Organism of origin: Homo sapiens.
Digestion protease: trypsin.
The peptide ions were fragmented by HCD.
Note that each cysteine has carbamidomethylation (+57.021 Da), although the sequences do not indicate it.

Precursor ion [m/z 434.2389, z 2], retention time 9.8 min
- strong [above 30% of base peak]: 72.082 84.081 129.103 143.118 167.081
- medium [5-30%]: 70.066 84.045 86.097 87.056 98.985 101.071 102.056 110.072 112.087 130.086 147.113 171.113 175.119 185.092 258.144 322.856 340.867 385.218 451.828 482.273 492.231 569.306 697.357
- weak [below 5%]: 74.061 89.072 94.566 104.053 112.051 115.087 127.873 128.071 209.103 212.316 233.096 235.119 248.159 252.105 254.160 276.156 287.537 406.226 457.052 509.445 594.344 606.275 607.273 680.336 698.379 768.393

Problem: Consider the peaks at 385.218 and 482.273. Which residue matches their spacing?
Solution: With a residue mass of 97.053, proline (P) matches the gap of 97.055.

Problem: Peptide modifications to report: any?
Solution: No.

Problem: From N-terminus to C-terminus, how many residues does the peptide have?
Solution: A total of 8 residues.

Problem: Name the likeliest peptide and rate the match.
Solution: VAQSPHTK (very strong)

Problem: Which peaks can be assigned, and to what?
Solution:
| m/z | ion |
|---|---|
| 70.066 | Imm-P |
| 72.082 | Imm-V |
| 74.061 | Imm-T |
| 84.045 | Imm-Q-17 |
| 84.081 | Imm-K-17 |
| 101.071 | Imm-Q |
| 110.072 | Imm-H |
| 129.103 | y1-18 |
| 130.086 | y1-17 |
| 143.118 | a2 |
| 147.113 | y1 |
| 167.081 | SP-18 internal |
| 171.113 | b2 |
| 185.092 | SP internal |
| 235.119 | PH internal |
| 248.159 | y2 |
| 276.156 | y5-18^2 |
| 385.218 | y3 |
| 482.273 | y4 |
| 569.306 | y5 |
| 680.336 | y6-17 |
| 697.357 | y6 |
| 768.393 | y7 |